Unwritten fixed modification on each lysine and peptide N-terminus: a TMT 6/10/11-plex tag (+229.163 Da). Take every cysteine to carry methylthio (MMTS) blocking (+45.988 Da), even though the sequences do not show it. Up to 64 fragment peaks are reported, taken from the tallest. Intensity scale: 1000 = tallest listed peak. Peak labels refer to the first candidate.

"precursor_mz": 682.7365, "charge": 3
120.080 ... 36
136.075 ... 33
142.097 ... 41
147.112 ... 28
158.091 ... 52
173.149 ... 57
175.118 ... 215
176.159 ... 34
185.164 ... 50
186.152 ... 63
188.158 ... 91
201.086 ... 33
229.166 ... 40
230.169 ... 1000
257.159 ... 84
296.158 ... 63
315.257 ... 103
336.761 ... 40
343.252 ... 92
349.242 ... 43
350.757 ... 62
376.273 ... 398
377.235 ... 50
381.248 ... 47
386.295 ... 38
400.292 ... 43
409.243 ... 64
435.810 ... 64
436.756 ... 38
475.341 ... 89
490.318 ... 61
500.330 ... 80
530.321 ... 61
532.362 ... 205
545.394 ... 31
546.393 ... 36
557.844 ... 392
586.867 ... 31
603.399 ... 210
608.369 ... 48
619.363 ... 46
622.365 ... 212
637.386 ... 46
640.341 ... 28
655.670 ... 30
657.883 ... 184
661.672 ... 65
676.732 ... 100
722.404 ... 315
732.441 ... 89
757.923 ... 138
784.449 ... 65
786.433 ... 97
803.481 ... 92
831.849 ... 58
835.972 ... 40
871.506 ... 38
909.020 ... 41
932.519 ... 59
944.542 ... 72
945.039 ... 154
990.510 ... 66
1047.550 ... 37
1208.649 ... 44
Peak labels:
376.273 → y1
475.341 → y2
532.362 → y3
603.399 → y4
732.441 → y5
803.481 → y6
932.519 → y7
1047.550 → y8
343.252 → b1
350.757 → b2++
400.292 → b3++
435.810 → b4++
500.330 → b5++
557.844 → b6++
622.365 → b7++
657.883 → b8++
722.404 → b9++
757.923 → b10++
786.433 → b11++
835.972 → b12++
315.257 → a1
676.732 → p-H2O+++
201.086 → internal AE
230.169 → whole tag
Proposed sequence: IKVAEDEAEAGVK (confident, 99%)
Elemental formula: C82[13C]12H159N18[15N]3O28 | Theoretical neutral mass: 2045.1977 Da | Error: -4.9 ppm | Intensity explained: 65% | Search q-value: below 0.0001 | Taxon: Rattus norvegicus | Measured neutral mass: 2045.188 Da

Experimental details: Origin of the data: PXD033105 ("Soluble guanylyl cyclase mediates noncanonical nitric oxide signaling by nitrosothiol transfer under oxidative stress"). The study's record names Mus musculus and Rattus norvegicus. Digestion: trypsin. The data come from Q Exactive HF.